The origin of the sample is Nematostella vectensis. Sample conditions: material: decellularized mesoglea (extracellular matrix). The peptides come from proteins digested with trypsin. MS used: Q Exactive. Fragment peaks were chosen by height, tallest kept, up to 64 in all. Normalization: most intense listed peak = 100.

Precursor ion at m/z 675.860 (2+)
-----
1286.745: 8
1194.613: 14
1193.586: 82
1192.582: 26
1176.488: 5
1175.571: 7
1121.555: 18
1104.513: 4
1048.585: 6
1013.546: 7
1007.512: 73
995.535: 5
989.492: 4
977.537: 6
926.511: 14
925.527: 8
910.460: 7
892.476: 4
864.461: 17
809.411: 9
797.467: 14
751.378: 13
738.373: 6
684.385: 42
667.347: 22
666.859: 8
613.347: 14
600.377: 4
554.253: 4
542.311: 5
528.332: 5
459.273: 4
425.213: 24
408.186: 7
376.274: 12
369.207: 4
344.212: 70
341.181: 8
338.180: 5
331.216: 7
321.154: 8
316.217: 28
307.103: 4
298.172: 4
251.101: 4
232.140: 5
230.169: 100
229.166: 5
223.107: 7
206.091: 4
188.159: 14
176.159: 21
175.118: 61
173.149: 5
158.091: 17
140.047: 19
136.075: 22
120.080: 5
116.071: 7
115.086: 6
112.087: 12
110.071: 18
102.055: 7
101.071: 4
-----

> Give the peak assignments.
175.118 y1, 338.180 y2, 425.213 y3, 554.253 y4, 738.373 y6, 809.411 y7, 910.460 y8, 1007.512 y9, 344.212 b1, 542.311 b3, 613.347 b4, 684.385 b5, 797.467 b6, 926.511 b7, 1013.546 b8, 158.091 y1-NH3, 321.154 y2-NH3, 408.186 y3-NH3, 989.492 y9-H2O, 995.535 b8-H2O, 316.217 a1, 666.859 p-H2O 2+, 223.107 internal-SY-CO, 251.101 internal-SY, 341.181 internal-PTAA, 102.055 immonium E, 112.087 immonium R-NH3, 136.075 immonium Y, 230.169 cleaved tag

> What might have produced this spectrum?
(tmt)-NPTAAIESYR (probable)